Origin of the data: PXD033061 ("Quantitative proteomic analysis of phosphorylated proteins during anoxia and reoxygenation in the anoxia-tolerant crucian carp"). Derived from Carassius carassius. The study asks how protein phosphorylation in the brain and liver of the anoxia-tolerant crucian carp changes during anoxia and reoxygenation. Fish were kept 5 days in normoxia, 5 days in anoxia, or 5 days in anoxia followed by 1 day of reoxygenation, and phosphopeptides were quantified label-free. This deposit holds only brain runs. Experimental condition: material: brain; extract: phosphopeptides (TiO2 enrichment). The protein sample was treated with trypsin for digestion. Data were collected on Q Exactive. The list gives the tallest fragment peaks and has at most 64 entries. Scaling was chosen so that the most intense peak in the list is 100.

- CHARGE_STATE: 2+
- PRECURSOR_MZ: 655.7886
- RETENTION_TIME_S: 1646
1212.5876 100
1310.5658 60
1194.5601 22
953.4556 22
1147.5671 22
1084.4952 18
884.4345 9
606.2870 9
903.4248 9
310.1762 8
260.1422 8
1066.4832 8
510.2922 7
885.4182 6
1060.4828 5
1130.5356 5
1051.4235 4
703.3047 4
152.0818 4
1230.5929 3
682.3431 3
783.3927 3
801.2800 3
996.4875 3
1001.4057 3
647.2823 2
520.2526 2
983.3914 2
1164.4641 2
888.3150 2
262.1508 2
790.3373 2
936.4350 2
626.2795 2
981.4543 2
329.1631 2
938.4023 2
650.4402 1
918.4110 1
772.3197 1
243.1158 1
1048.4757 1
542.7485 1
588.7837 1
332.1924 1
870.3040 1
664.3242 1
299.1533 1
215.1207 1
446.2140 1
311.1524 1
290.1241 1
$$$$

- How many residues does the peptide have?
  11 residues long.

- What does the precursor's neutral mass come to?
  1309.563 Da, the result of (m/z minus 1.00728) times 2.

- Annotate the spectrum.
  243.1158,b2-17
260.1422,b2
310.1762,y2
329.1631,b3-98
510.2922,y4
542.7485,y10-98^2+
647.2823,precursor-17^2+
664.3242,y6-18
682.3431,y6
703.3047,b7-98
783.3927,y7
790.3373,b8-98
801.2800,b7
870.3040,b8-18
884.4345,y8
888.3150,b8
903.4248,b9-98
953.4556,y9-98
983.3914,b9-18
1001.4057,b9
1051.4235,y9
1066.4832,b10-98
1084.4952,y10-98
1164.4641,b10
1310.5658,precursor

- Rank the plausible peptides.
  1) KMS(ph)TTGDSLYK - confident

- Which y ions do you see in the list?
  y2, y4, y6, y7, y8 and y9.

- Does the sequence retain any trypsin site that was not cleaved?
  1 in total, after K1.

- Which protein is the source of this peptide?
  DnaJ homolog subfamily C member 5-like isoform X1 (LOC113088167, A0A6P6NRG0, Carassius auratus), residues 14 to 24.

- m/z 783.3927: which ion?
  m/z 783.3927 is identified as y7, representing the last 7 residues (TGDSLYK), charge 1+.